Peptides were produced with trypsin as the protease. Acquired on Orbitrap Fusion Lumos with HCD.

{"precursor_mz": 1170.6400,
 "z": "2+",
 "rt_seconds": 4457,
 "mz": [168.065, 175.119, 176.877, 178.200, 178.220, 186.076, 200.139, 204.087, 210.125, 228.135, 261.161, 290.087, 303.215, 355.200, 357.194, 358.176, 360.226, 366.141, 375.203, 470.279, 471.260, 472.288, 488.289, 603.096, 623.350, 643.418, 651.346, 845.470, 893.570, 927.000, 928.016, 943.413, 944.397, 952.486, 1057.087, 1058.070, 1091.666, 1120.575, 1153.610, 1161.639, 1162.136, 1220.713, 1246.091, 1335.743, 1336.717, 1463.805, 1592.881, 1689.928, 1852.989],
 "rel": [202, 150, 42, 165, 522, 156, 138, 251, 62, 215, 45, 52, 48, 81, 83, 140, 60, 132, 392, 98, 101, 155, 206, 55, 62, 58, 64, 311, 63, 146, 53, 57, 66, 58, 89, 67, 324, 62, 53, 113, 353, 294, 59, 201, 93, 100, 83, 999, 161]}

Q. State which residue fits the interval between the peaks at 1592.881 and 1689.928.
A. Gap: 97.047 | Match: proline (P) | Residue mass: 97.053

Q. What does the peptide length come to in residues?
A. Length: 19 residues.

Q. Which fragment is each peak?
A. y(1)+ +R 175.119, y(2)+ +K 303.215, y(5)+ +LNI 643.418, y(7)+ +HI 893.570, y(9)+ +PT 1091.666, y(10)+ +E 1220.713, y(11)+ +D 1335.743, y(13)+ +EK 1592.881, y(14)+ +P 1689.928, y(14)++ 845.470, y(15)+ +Y 1852.989, y(15)++ 927.000, y(17)++ +FL 1057.087, b(2)+ +QV 228.135, b(3)+ +F 375.203, b(4)+ +L 488.289, b(5)+ +Y 651.346, b(9)+ 1120.575, b(2)-H2O+ 210.125, b(3)-H2O+ 357.194, b(3)-NH3+ 358.176, b(4)-H2O+ 470.279, b(4)-NH3+ 471.260, a(2)+ 200.139, prec-H2O++ 1161.639, prec-NH3++ 1162.136, FL internal 261.161, PEK internal 355.200

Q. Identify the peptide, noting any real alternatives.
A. QVFLYPEKDEPTHILNIKR (0.99)